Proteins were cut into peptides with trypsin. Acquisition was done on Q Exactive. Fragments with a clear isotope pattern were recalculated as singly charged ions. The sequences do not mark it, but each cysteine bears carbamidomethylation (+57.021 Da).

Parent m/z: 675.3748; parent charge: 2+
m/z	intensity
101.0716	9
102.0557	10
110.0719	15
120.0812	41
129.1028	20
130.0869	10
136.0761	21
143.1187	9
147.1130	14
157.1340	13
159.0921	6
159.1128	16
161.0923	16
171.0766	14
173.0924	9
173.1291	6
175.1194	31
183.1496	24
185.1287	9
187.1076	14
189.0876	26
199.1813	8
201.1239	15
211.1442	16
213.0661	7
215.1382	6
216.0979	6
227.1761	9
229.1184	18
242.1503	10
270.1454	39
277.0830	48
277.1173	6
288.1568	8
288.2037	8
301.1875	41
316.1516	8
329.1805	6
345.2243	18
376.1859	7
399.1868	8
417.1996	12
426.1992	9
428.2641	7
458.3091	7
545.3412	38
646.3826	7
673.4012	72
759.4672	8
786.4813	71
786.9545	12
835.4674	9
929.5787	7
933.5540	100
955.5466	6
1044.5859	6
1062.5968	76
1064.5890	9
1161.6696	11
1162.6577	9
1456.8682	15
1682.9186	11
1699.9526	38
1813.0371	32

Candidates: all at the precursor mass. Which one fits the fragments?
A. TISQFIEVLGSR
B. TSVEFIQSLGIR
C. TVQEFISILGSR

B (TSVEFIQSLGIR). b and y ions that find a matching peak: 2 for A, 13 for B and 4 for C.

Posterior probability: 99%
Annotated peaks: 933.5540 = y8, 1062.5968 = y9, 673.4012 = y6, 786.4813 = y7, 120.0812 = Imm-F, 270.1454 = b3-H2O, 545.3412 = y5, 175.1194 = y1, 189.0876 = b2, 229.1184 = VE internal, 345.2243 = y3, 161.0923 = a2, 159.1128 = SV-CO internal, 201.1239 = SL internal, 171.0766 = b2-H2O, 187.1076 = SV internal, 417.1996 = b4, 1161.6696 = y10, 102.0557 = Imm-E, 242.1503 = IQ internal, 101.0716 = Imm-Q, 288.2037 = y2, 399.1868 = b4-H2O, 316.1516 = SVE internal, 288.1568 = b3, 458.3091 = y4, 376.1859 = VEF internal, 216.0979 = QS internal, 277.1173 = EF internal, 173.1291 = SL-CO internal, 1044.5859 = y9-H2O, 329.1805 = IQS internal